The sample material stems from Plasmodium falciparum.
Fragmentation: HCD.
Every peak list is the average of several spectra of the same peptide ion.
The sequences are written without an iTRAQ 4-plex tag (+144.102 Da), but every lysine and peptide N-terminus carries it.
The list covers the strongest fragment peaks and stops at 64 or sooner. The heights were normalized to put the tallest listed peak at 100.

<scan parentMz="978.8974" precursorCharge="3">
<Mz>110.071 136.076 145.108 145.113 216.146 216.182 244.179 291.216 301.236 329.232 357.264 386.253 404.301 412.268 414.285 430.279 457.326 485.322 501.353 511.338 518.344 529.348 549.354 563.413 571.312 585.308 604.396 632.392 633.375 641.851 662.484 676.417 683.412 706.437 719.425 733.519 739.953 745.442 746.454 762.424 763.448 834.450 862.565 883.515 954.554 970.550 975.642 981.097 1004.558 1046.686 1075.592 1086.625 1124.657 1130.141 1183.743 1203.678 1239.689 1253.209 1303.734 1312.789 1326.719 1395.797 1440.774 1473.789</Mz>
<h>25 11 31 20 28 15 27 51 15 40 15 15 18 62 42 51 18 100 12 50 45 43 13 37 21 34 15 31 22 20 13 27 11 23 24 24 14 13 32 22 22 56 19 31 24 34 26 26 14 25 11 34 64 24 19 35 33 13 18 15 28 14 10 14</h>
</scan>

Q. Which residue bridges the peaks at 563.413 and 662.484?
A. The difference is 99.071, which corresponds to valine (V), residue mass 99.068.

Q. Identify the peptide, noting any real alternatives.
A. {"AITVFSPDGHLLQVEHALEAVKK": "99%"}

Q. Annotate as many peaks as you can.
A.
b3-H2O	412.27
b3	430.28
y1	291.22
b4-H2O	511.34
b4	529.35
b2	329.23
y2	563.41
y19(2+)	1203.68
y17(2+)	1086.63
b10(2+)	585.31
whole tag	145.11
b1	216.15
b5	676.42
y6	975.64
imm(H)	110.07
y7	1046.69
y4	733.52
y18(2+)	1130.14
y10(2+)	706.44
b6	763.45
b13(2+)	762.42
b11(2+)	641.85
y5	862.57
y8	1183.74
y21(2+)	1303.73
y9	1312.79
a2	301.24
y20(2+)	1253.21
b6-H2O	745.44
y3	662.48
a4	501.35